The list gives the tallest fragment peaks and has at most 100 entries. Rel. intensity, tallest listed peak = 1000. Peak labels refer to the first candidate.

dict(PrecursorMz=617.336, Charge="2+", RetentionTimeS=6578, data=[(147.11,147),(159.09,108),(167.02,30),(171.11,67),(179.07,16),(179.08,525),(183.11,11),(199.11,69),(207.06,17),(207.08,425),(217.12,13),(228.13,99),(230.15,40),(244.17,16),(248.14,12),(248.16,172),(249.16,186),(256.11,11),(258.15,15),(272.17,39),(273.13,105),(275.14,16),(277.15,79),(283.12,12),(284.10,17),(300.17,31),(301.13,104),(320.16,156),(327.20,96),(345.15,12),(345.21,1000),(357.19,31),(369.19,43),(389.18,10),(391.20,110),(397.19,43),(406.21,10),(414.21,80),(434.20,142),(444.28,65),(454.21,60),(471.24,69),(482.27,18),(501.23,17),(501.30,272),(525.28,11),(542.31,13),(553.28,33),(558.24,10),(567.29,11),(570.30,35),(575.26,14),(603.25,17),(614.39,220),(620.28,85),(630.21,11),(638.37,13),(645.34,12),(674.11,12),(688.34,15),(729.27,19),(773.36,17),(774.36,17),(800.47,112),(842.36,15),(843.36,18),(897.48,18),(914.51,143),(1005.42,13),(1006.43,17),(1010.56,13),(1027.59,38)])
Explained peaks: 147.11 -> y1+; 248.16 -> y2+; 345.21 -> y3+; 444.28 -> y4+; 501.30 -> y5+; 614.39 -> y6+; 800.47 -> y7+; 914.51 -> y8+; 1027.59 -> y9+; 207.08 -> b1+; 320.16 -> b2+; 434.20 -> b3+; 620.28 -> b4+; 230.15 -> y2-H2O+; 327.20 -> y3-H2O+; 897.48 -> y8-NH3+; 1010.56 -> y9-NH3+; 603.25 -> b4-NH3+; 773.36 -> b6-NH3+; 179.08 -> a1+; 406.21 -> a3+; 171.11 -> int(IG); 199.11 -> int(PT); 228.13 -> int(LN); 272.17 -> int(WI-CO); 273.13 -> int(NW-CO); 300.17 -> int(WI); 301.13 -> int(NW); 357.19 -> int(WIG); 414.21 -> int(LNW); 471.24 -> int(NWIG); 159.09 -> immonium W
Rank 1: [+43.0058]-YLNWIGVPTK, probability 90%
Matched intensity: 81%

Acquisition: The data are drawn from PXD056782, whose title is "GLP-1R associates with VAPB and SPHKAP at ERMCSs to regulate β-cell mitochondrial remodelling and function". The sample derives from Rattus norvegicus. Conditions of this sample: material: beta cell line (insulinoma cells); extract: anti-FLAG co-immunoprecipitate, on-bead tryptic digest. Proteolytic enzyme: trypsin. The fragmentation method was HCD, and the measurements were made on Q Exactive.